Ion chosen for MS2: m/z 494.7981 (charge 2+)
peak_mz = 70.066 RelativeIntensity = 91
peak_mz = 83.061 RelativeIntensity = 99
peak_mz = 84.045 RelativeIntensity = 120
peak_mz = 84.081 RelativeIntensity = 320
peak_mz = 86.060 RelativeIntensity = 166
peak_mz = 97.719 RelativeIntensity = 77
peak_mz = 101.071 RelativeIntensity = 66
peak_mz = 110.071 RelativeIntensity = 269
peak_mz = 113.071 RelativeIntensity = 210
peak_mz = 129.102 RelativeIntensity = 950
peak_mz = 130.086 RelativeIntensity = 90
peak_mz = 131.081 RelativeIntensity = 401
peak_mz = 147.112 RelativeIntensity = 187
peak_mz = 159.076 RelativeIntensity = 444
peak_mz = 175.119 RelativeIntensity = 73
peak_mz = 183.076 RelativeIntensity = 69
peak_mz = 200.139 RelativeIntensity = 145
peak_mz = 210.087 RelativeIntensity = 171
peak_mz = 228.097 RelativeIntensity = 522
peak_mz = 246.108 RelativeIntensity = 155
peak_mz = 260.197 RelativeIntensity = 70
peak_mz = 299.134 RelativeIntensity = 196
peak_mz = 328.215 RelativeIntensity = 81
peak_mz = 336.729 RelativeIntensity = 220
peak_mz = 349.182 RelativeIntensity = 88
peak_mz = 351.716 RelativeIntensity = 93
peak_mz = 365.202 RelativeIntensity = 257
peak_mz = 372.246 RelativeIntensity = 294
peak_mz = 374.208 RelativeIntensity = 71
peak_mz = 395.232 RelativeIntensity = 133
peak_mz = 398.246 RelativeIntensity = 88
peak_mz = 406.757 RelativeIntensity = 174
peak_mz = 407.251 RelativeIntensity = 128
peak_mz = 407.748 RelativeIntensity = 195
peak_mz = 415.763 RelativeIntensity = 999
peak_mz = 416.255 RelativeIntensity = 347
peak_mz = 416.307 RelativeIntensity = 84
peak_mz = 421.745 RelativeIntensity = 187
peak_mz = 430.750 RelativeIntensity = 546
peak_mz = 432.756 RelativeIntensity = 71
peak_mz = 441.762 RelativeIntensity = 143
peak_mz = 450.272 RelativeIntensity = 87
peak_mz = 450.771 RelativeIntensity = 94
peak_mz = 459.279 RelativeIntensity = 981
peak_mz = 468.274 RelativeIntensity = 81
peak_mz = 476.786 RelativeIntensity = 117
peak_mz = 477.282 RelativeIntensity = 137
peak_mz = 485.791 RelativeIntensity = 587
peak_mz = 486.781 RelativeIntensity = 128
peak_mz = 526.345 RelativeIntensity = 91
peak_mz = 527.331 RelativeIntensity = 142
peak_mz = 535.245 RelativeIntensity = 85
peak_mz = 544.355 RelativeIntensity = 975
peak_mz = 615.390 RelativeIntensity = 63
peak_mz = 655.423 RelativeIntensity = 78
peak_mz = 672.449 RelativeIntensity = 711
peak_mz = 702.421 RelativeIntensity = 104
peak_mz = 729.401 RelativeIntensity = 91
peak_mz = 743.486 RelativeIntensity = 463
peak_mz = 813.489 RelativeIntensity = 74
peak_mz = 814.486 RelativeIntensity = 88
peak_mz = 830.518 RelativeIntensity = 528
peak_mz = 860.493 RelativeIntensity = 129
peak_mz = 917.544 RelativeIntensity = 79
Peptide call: ASSAKQRLK - firm
PTMs: none | Precursor error: -0.9 ppm | Backbone bonds with an ion: 7 of 8 | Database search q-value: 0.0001 | Protein match: Albumin (ALB, P02768) | Position in protein: 215-223 | Taxon: Homo sapiens | Observed mass: 987.582 Da | Residues the ladder does not order: Q6-R7
Annotated peaks: 147.11 [y1 +K], 260.20 [y2 +L], 544.36 [y4 +QR], 672.45 [y5 +K], 336.73 [y5(2+)], 743.49 [y6 +A], 372.25 [y6(2+)], 830.52 [y7 +S], 415.76 [y7(2+)], 917.54 [y8 +S], 459.28 [y8(2+)], 159.08 [b2 +AS], 246.11 [b3 +S], 729.40 [b7], 365.20 [b7(2+)], 421.75 [b8(2+) +L], 129.10 [y1-H2O], 130.09 [y1-NH3], 526.35 [y4-H2O], 527.33 [y4-NH3], 655.42 [y5-NH3], 328.22 [y5-NH3(2+)], 813.49 [y7-NH3], 406.76 [y7-H2O(2+)], 407.25 [y7-NH3(2+)], 450.27 [y8-H2O(2+)], 228.10 [b3-H2O], 299.13 [b4-H2O], 131.08 [a2], 485.79 [precursor-H2O(2+)], 200.14 [int AK], 84.05 [immonium Q-NH3], 84.08 [immonium K-NH3], 101.07 [immonium Q], 450.77 [y8-H2O(2+) 13C]

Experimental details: Organism(s): Homo sapiens. The peptides come from proteins digested with trypsin. Fragmentation: HCD; instrument: Q Exactive.